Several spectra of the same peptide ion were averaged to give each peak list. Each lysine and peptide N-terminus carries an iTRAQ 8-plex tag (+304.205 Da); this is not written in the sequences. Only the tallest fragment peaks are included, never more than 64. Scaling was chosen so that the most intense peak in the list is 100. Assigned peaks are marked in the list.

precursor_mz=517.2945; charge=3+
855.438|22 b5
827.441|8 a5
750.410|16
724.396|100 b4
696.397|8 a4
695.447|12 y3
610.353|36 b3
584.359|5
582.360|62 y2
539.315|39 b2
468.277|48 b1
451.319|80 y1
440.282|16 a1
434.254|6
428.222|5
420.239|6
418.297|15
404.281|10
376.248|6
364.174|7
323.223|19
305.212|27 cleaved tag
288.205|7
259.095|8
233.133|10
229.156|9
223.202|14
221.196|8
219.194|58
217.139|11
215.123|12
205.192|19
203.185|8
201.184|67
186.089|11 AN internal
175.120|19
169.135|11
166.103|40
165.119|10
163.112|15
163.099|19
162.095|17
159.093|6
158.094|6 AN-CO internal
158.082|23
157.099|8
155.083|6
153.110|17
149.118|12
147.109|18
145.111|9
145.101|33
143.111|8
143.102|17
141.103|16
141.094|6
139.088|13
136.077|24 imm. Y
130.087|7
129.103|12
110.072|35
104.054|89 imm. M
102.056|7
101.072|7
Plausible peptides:
#1 YAANMLMK (high)
Monoisotopic mass: 1548.8618 Da
Order taken from the database: none

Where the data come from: This sample is of Escherichia coli origin. Fragmentation by HCD.